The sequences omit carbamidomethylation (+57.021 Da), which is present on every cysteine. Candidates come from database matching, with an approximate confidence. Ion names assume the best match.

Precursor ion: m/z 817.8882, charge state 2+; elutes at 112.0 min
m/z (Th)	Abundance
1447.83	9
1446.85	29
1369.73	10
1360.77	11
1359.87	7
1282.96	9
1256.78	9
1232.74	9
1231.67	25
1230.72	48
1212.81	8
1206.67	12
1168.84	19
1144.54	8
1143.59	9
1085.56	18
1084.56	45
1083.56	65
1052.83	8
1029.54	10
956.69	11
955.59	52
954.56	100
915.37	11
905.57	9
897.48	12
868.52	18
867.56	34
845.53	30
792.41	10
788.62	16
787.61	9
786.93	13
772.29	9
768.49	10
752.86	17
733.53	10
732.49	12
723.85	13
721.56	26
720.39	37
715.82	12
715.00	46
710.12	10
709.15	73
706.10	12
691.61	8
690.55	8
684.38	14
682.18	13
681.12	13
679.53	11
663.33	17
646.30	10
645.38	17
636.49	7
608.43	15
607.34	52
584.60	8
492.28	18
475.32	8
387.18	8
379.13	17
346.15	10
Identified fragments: [(379.13, "y3"), (492.28, "y4"), (607.34, "y5"), (720.39, "y6"), (867.56, "y7"), (954.56, "y8"), (1083.56, "y9"), (1230.72, "y10"), (1359.87, "y11"), (1446.85, "y12"), (723.85, "y12++"), (915.37, "b8"), (1143.59, "b10"), (475.32, "y4-NH3"), (1212.81, "y10-H2O"), (715.00, "y12-H2O++"), (387.18, "b4-H2O"), (663.33, "b6-H2O"), (897.48, "b8-H2O"), (608.43, "y5 13C"), (868.52, "y7 13C"), (955.59, "y8 13C"), (1084.56, "y9 13C"), (1144.54, "b10 13C"), (1231.67, "y10 13C"), (1447.83, "y12 13C")]
Potential peptides:
1) TSSEFESFLDLMTK	99%
Bond coverage: 10 of 13
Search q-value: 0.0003
Species: Mesomycoplasma hyopneumoniae
Precursor neutral mass: 1633.762 Da

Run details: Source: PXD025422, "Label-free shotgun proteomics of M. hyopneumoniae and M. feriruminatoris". Organisms in this study: Mesomycoplasma hyopneumoniae 232 and Mycoplasma feriruminatoris. Sample conditions: strain: 232; material: cells; medium: Hayflick medium without glucose with 0.5% sodium pyruvate; time: 48 h growth. The digesting enzyme was trypsin. The fragmentation method was CID, and the measurements were made on LTQ Orbitrap Velos. Low-resolution MS/MS; allow 0.5 m/z on fragment masses.